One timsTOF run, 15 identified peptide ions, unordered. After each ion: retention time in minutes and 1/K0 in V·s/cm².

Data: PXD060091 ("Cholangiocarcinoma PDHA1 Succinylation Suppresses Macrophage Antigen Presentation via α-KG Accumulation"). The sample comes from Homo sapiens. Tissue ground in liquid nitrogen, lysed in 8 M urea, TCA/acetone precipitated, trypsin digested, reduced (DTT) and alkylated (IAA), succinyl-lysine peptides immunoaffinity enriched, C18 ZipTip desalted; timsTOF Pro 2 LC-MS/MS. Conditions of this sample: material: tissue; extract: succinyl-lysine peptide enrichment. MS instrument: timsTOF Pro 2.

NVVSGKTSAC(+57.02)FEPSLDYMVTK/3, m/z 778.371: 39.9 min, 1/K0 0.924
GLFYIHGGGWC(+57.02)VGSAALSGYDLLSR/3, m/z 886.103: 56.0 min, 1/K0 1.045
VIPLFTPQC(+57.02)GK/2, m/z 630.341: 40.9 min, 1/K0 0.941
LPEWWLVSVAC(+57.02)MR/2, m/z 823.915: 59.7 min, 1/K0 1.077
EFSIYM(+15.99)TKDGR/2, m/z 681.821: 21.2 min, 1/K0 1.006
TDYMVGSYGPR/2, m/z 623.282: 25.9 min, 1/K0 0.938
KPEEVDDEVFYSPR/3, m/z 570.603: 26.6 min, 1/K0 0.868
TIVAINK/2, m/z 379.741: 16.3 min, 1/K0 0.742
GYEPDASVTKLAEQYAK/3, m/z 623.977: 37.6 min, 1/K0 0.960
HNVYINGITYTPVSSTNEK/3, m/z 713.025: 31.0 min, 1/K0 0.897
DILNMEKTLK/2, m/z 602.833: 32.9 min, 1/K0 0.971
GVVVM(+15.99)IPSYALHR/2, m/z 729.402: 38.3 min, 1/K0 1.072
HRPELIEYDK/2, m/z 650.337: 13.5 min, 1/K0 0.974
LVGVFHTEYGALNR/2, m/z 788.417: 33.8 min, 1/K0 1.062
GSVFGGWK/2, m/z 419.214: 30.8 min, 1/K0 0.771